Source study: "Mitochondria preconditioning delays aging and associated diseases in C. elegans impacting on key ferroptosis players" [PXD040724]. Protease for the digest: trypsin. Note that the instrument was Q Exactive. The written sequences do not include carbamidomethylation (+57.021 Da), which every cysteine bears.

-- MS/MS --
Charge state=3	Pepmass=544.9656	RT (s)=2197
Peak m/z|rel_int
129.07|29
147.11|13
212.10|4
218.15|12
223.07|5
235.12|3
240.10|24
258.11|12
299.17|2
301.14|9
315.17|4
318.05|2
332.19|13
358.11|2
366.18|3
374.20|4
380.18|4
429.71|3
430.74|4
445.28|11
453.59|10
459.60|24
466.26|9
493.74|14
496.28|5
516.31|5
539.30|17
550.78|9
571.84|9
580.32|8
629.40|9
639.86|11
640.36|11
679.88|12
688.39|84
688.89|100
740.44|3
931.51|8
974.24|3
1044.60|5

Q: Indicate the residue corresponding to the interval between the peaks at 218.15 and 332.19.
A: The residue mass of asparagine (N) is 114.04, which matches the gap of 114.04.

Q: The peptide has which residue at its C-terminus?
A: Lysine, symbol K.

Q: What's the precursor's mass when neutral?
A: M = (m/z − 1.00728) × 3 = 1631.875 Da.

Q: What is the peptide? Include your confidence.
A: EQPHREVQLALNAK, probability 99%

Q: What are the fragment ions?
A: y1 at 147.11 | y2 at 218.15 | y3 at 332.19 | y4 at 445.28 | y5 at 516.31 | y6 at 629.40 | y11++ at 639.86 | y12++ at 688.39 | b2 at 258.11 | y3-NH3 at 315.17 | y12-NH3++ at 679.88 | b2-H2O at 240.10 | b6-H2O++ at 380.18 | b7-H2O++ at 429.71 | b8-H2O++ at 493.74 | internal-PH at 235.12 | internal-ALN at 299.17 | y11++ isotope at 640.36 | y12++ isotope at 688.89

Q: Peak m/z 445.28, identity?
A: m/z 445.28 = y4; the last 4 residues (LNAK), charge 1+.

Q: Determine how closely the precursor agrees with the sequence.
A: theoretical_mz=544.9654; error=+0.4 ppm.

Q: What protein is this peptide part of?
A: Vitellogenin-3 (vit-3, Q9N4J2), residues 1145 to 1158 (shared; other genes: 1).